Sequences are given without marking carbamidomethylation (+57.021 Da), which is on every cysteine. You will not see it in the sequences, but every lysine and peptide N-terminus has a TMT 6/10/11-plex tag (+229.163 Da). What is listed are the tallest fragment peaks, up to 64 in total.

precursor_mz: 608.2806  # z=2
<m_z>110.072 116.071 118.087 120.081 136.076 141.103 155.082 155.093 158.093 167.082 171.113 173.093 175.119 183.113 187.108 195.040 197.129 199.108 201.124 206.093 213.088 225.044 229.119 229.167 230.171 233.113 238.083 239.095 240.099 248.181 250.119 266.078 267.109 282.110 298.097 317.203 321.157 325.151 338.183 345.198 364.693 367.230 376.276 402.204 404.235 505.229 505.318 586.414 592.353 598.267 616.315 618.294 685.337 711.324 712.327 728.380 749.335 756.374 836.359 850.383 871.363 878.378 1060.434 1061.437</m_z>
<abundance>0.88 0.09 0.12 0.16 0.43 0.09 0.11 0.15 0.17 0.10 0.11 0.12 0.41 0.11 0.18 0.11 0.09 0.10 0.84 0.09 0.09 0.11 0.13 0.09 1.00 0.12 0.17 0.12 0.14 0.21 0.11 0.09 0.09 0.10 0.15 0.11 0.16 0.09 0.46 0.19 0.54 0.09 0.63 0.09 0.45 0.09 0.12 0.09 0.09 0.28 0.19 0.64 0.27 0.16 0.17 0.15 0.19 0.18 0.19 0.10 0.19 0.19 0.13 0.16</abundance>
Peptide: N[Deamidated]ASN[Deamidated]MEYR - confident, 99%
Mods: deamidation on N1 and deamidation on N4
Calculated monoisotopic mass: 1214.5440 Da
Matched intensity: 33%
Bonds covered: 5 of 7
Protein's organism: Mus musculus
Precursor neutral mass: 1214.547 Da
Order taken from the database: A2-N4
Fragment ions:
mz,ion
136.076,Y immonium
158.093,y1-NH3
175.119,y1
230.171,whole tag
317.203,a1
321.157,y2-NH3
338.183,y2
345.198,b1
598.267,y4
618.294,b4
749.335,b5
850.383,a6
871.363,y7
878.378,b6

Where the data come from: This one is from Mus musculus. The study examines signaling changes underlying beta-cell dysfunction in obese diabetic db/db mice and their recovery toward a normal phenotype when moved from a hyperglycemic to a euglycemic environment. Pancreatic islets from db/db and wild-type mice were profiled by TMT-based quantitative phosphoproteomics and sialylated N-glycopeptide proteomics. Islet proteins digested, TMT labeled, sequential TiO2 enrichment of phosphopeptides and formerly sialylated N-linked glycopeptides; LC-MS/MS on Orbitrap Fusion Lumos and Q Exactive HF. Experimental condition: strain: C57BL/6J; material: pancreatic islets.